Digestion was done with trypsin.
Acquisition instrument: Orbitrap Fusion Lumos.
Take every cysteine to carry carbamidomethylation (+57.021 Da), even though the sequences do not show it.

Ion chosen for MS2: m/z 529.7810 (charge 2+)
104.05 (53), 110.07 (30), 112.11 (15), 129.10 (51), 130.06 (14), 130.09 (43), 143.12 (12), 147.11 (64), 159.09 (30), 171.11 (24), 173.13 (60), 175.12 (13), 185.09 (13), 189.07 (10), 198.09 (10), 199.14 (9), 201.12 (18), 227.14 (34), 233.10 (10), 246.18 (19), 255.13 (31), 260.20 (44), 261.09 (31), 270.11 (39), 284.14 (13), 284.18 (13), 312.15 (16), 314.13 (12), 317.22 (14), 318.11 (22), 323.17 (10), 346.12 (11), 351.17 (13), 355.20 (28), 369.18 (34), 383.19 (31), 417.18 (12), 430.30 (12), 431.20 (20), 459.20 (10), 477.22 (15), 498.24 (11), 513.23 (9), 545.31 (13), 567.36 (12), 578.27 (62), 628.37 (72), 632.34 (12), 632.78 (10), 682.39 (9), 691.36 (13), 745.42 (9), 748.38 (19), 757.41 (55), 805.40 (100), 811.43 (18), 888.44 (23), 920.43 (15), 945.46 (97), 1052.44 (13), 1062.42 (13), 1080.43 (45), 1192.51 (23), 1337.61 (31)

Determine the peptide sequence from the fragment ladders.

The neutral mass calculated from the precursor m/z 529.7810 and charge 2+ is 1057.547 Da.

Reading the y ions from the C-terminus, with water plus a proton (19.018) as the start:
y1 147.11: +128.09 = K
y2 260.20: +113.09 = L/I
y 628.37: +368.17 = unidentified residues
y 757.41: +129.04 = E
y 888.44: +131.03 = M
y 945.46: +57.02 = G
Spacing between the final y ion and MH+: 113.09 = L/I

b series, N-terminal residue first, counted from a proton (1.007):
b2 171.11: +170.10 = a gap that may be A + V, or G + L/I (this step gives no order)
b4 431.20: +260.09 = a gap that may be E + M (this step gives no order)

That gives LGME<368.17>LK; these steps do not settle the rest. I and L are not distinguished.

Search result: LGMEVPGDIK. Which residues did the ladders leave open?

368.17 Da is VPGD, whose residues add up to 368.170.
Its calculated mass is 1057.548 Da, and the precursor gives 1057.547.

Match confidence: high
Matched peaks: y9 945.46 | y6 628.37 | y1 147.11 | y7 757.41 | immonium M 104.05 | y1-H2O 129.10 | y2 260.20 | y1-NH3 130.09 | int. PGD 270.11 | int. VPGD 369.18 | int. EVPG 383.19 | b2 171.11 | y8 888.44 | int. GME 318.11 | b4 431.20 | b3-H2O 284.14 | int. GMEV 417.18 | a2 143.12